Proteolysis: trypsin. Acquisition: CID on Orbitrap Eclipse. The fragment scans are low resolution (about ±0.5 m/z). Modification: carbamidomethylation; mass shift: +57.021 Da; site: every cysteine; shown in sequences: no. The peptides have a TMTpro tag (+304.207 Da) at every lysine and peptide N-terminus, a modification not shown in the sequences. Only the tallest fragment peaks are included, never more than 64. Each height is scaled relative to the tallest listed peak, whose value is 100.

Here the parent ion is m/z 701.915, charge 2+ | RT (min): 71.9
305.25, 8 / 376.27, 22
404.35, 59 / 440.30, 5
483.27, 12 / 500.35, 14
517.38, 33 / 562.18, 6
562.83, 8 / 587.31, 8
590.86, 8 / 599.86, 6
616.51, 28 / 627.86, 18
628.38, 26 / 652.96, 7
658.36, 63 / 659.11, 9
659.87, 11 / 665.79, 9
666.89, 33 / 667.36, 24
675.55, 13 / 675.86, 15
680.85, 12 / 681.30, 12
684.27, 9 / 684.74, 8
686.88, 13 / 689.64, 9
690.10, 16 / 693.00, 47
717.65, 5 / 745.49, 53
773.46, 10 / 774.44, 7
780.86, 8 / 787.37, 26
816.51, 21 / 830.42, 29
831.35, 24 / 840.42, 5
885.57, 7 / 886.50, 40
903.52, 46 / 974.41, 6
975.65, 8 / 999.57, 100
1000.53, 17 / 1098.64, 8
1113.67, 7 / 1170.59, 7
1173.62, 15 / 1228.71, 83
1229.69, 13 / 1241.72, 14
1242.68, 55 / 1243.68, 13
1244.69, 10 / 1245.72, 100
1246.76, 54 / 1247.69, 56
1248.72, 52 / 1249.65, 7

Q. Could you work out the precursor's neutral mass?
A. The expression (m/z − 1.00728) × 2 evaluates to 1401.815 Da.

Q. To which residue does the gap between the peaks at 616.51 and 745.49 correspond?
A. The gap equals 128.98 and corresponds to glutamate (E), which has a residue mass of 129.04.

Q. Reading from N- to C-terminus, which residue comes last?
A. R, that is, arginine.

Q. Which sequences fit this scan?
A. VLVEASPLDR
Match probability: 99%

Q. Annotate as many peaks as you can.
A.
376.27: a1
404.35: b1
483.27: y4-NH3
500.35: y4 or y9++
517.38: b2
587.31: y5
616.51: b3
658.36: y6
693.00: precursor-H2O++
745.49: b4
787.37: y7
816.51: b5
885.57: b6-H2O
886.50: y8
903.52: b6
999.57: y9
1113.67: b8
1228.71: b9
1229.69: b9 iso1

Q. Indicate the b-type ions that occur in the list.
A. b1, b2, b3, b4, b5, b6, b8 and b9.